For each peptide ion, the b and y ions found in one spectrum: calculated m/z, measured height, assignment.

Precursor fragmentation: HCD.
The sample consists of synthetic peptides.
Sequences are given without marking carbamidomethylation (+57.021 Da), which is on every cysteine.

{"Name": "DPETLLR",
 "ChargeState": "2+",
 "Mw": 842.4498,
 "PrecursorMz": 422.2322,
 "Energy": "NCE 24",
 "data": [[175.119, 217, "y1+"], [213.087, 344, "b2+"], [288.203, 348, "y2+"], [342.130, 205, "b3+"], [364.719, 999, "y6++"], [401.287, 289, "y3+"], [443.177, 85, "b4+"], [502.335, 930, "y4+"], [631.377, 787, "y5+"], [728.430, 48, "y6+"]]}

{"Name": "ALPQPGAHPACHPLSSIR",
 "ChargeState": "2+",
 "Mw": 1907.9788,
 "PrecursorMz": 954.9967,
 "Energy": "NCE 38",
 "data": [[175.119, 119, "y1+"], [462.267, 39, "y4+"], [569.295, 131, "y10++"], [635.351, 32, "b7+"], [672.404, 168, "y6+"], [750.380, 340, "y14++"], [809.463, 96, "y7+"], [862.936, 107, "y16++"], [969.493, 50, "y8+"], [1040.531, 114, "y9+"], [1137.583, 999, "y10+"], [1274.642, 173, "y11+"], [1402.701, 36, "y13+"], [1499.754, 219, "y14+"]]}

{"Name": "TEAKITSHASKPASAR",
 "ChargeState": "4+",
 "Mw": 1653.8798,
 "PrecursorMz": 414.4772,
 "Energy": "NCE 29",
 "data": [[175.119, 82, "y1+"], [231.098, 470, "b2+"], [246.156, 43, "y2+"], [251.143, 595, "y5++"], [302.135, 52, "b3+"], [308.839, 202, "y9+++"], [315.190, 63, "y6++"], [333.188, 313, "y3+"], [337.849, 74, "y10+++"], [358.706, 57, "y7++"], [371.532, 55, "y11+++"], [385.544, 17, "b11+++"], [394.225, 261, "y8++"], [404.225, 332, "y4+"], [409.226, 130, "y12+++"], [417.895, 19, "b12+++"], [430.230, 16, "b4+"], [434.730, 57, "b8++"], [441.574, 25, "b13+++"], [451.925, 256, "y13+++"], [462.754, 329, "y9++"], [475.604, 678, "y14+++"], [494.263, 15, "b15+++"], [501.278, 999, "y5+"], [506.270, 220, "y10++"], [513.764, 23, "b10++"], [518.618, 105, "y15+++"], [543.314, 32, "b5+"], [556.794, 571, "y11++"], [577.812, 66, "b11++"], [613.336, 868, "y12++"], [629.373, 60, "y6+"], [644.361, 22, "b6+"], [677.383, 66, "y13++"], [716.405, 206, "y7+"], [731.393, 36, "b7+"], [787.442, 109, "y8+"], [924.501, 46, "y9+"], [939.489, 20, "b9+"]]}

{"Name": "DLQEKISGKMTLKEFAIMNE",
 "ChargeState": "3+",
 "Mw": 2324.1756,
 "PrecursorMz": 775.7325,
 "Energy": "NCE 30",
 "data": [[148.060, 824, "y1+"], [229.118, 464, "b2+"], [262.103, 999, "y2+"], [357.177, 177, "b3+"], [393.144, 308, "y3+"], [486.219, 200, "b4+"], [565.797, 98, "b10++"], [614.314, 137, "b5+"], [727.398, 691, "b6+"], [801.432, 81, "b14++"], [814.430, 174, "b7+"], [871.452, 77, "b8+"], [874.966, 89, "b15++"], [910.485, 706, "b16++"], [920.489, 105, "y16++"], [967.027, 879, "b17++"], [999.547, 130, "b9+"], [1032.547, 400, "b18++"], [1089.568, 118, "b19++"]]}

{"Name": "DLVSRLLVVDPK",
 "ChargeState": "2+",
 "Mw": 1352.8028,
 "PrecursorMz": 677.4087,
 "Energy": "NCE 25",
 "data": [[147.113, 15, "y1+"], [229.118, 12, "b2+"], [244.166, 999, "y2+"], [328.187, 27, "b3+"], [359.193, 33, "y3+"], [448.782, 4, "b8++"], [458.261, 14, "y4+"], [557.329, 10, "y5+"], [563.353, 4, "y10++"], [571.320, 2, "b5+"], [604.356, 1, "b11++"], [619.895, 55, "y11++"], [670.413, 5, "y6+"], [684.404, 4, "b6+"], [783.497, 5, "y7+"], [797.488, 16, "b7+"], [896.556, 18, "b8+"], [995.625, 51, "b9+"], [1026.631, 5, "y9+"], [1110.652, 775, "b10+"], [1207.704, 3, "b11+"]]}

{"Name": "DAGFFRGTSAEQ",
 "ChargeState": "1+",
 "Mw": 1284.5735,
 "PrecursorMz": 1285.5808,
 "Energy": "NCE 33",
 "data": [[147.076, 33, "y1+"], [187.071, 20, "b2+"], [244.093, 120, "b3+"], [276.119, 18, "y2+"], [347.156, 11, "y3+"], [391.161, 163, "b4+"], [535.236, 14, "y5+"], [538.230, 67, "b5+"], [592.257, 49, "y6+"], [694.331, 248, "b6+"], [748.358, 56, "y7+"], [751.352, 32, "b7+"], [852.400, 21, "b8+"], [895.427, 45, "y8+"], [939.432, 33, "b9+"], [1010.469, 34, "b10+"], [1042.495, 119, "y9+"], [1099.517, 43, "y10+"], [1139.512, 299, "b11+"], [1170.554, 999, "y11+"]]}

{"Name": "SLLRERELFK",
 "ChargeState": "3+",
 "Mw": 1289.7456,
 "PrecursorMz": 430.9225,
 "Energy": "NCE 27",
 "data": [[147.113, 252, "y1+"], [201.123, 61, "b2+"], [235.658, 3, "b4++"], [294.181, 43, "y2+"], [314.207, 4, "b3+"], [346.708, 45, "y5++"], [378.230, 45, "b6++"], [407.265, 16, "y3+"], [411.229, 25, "y6++"], [442.751, 282, "b7++"], [470.309, 9, "b4+"], [489.280, 14, "y7++"], [499.293, 480, "b8++"], [536.308, 8, "y4+"], [545.822, 143, "y8++"], [572.827, 999, "b9++"], [599.351, 20, "b5+"], [602.364, 32, "y9++"], [692.409, 2, "y5+"], [997.579, 7, "b8+"]]}

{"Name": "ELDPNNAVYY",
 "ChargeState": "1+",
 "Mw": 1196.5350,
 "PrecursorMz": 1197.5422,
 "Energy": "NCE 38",
 "data": [[182.081, 133, "y1+"], [243.134, 326, "b2+"], [345.145, 755, "y2+"], [358.161, 920, "b3+"], [569.257, 935, "b5+"], [683.299, 419, "b6+"], [754.337, 999, "b7+"], [853.405, 165, "b8+"]]}

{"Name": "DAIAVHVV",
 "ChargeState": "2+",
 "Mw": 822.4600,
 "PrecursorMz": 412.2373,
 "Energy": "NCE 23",
 "data": [[118.086, 31, "y1+"], [187.071, 385, "b2+"], [217.155, 20, "y2+"], [300.155, 171, "b3+"], [319.205, 324, "y6++"], [354.214, 199, "y3+"], [371.193, 48, "b4+"], [453.282, 232, "y4+"], [524.319, 999, "y5+"], [607.320, 23, "b6+"], [637.403, 517, "y6+"], [706.388, 16, "b7+"]]}

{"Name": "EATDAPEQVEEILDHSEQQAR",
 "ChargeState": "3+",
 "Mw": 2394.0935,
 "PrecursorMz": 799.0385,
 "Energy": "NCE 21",
 "data": [[175.119, 35, "y1+"], [201.087, 57, "b2+"], [302.135, 34, "b3+"], [417.162, 38, "b4+"], [488.199, 103, "b5+"], [727.847, 62, "y12++"], [777.381, 102, "y13++"], [841.411, 40, "y14++"], [905.932, 27, "y15++"], [954.458, 999, "y16++"], [989.977, 174, "y17++"], [1011.450, 26, "b18++"], [1047.490, 134, "y18++"], [1098.014, 118, "y19++"]]}